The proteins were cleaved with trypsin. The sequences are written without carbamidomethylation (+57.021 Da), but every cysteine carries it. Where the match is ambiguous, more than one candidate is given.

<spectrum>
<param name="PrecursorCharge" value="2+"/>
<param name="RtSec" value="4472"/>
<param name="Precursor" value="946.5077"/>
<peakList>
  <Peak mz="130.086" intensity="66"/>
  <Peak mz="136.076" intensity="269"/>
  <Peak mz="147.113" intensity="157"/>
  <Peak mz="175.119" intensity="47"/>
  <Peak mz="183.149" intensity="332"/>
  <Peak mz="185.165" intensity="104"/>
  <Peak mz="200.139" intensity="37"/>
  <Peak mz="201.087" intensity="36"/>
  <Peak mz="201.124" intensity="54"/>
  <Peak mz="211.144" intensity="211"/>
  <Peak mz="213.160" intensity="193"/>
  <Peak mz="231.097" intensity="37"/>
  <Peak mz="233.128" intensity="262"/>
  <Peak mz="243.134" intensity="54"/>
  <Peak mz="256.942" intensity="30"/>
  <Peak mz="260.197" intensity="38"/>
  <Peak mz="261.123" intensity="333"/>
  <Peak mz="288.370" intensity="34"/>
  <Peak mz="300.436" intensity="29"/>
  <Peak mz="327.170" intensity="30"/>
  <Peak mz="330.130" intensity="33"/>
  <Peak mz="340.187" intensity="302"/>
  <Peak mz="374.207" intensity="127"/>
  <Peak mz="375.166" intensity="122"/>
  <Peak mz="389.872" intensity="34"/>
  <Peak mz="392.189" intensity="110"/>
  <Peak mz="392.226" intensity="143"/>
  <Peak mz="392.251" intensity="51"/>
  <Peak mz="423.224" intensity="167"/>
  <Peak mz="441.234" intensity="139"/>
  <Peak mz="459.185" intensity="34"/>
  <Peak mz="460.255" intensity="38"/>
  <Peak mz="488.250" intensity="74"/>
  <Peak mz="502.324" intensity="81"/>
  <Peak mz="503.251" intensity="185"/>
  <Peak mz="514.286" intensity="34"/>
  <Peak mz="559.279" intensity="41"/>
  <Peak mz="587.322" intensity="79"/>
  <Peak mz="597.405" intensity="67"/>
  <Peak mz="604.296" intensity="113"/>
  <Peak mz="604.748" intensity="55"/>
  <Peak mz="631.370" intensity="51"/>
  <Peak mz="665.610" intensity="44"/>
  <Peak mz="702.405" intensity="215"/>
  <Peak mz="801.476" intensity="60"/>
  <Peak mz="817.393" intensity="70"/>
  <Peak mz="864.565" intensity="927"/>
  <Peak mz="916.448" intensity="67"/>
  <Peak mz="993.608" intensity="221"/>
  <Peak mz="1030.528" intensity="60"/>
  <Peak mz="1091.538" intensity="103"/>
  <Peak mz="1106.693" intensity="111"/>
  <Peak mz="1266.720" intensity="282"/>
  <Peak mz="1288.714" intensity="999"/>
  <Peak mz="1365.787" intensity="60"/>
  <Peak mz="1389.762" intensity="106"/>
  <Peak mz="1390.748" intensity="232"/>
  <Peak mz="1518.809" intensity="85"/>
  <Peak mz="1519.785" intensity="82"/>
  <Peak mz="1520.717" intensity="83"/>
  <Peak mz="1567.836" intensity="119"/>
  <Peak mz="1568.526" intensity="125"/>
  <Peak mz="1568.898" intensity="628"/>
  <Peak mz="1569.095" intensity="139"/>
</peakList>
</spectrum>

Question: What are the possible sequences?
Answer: YPIETPYNLVAEELIK
How sure: 0.99

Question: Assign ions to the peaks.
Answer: 130.086 = y1-NH3 | 136.076 = immonium Y | 147.113 = y1 | 233.128 = a2 | 260.197 = y2 | 261.123 = b2 | 330.130 = int(AEE) | 340.187 = int(PIE) | 374.207 = b3 | 375.166 = int(PYN) | 441.234 = int(PIET) | 488.250 = int(PYNL) | 502.324 = y4 | 503.251 = b4 | 587.322 = int(PYNLV) | 604.296 = b5 | 631.370 = y5 | 702.405 = y6 | 801.476 = y7 | 1091.538 = b9 | 1288.714 = y11 | 1389.762 = y12 | 1518.809 = y13

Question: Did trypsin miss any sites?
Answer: It has none.

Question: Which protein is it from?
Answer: Glycerophosphocholine phosphodiesterase (A0A3Q0KG47), residues 342 to 357.

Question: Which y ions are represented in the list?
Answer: y1, y2, y4, y5, y6, y7, y11, y12 and y13.

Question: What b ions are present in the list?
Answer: b2, b3, b4, b5 and b9.